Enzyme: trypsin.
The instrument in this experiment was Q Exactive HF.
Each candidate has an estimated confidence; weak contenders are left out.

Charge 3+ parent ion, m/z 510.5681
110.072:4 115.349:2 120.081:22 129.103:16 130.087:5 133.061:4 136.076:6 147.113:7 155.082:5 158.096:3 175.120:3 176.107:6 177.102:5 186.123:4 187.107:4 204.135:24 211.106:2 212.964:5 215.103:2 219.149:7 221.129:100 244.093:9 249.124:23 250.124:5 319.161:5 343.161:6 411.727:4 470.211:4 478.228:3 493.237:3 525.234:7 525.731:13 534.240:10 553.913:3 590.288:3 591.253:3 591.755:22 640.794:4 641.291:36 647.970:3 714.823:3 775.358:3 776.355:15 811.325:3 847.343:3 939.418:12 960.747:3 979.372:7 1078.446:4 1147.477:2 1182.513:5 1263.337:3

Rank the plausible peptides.
TFVDQYGQ(+0.98)RDDGK
How sure: 95%

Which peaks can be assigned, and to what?
y_1 = 147.113, y_2 = 204.135, y_3 = 319.161, y_5 = 590.288, y_7 = 776.355, y_8 = 939.418, y_8^2+ = 470.211, y_9^2+ = 534.240, y_10 = 1182.513, y_10^2+ = 591.755, y_11^2+ = 641.291, y_12^2+ = 714.823, b_2 = 249.124, y_1-H2O = 129.103, y_1-NH3 = 130.087, y_2-H2O = 186.123, y_2-NH3 = 187.107, y_9-H2O^2+ = 525.234, y_9-NH3^2+ = 525.731, a_2 = 221.129, internal VD = 215.103, internal DQ = 244.093, internal VDQ = 343.161, imm(F) = 120.081, imm(Y) = 136.076

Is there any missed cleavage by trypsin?
The chain stayed uncut after R9, which makes 1.

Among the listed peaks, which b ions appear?
b2.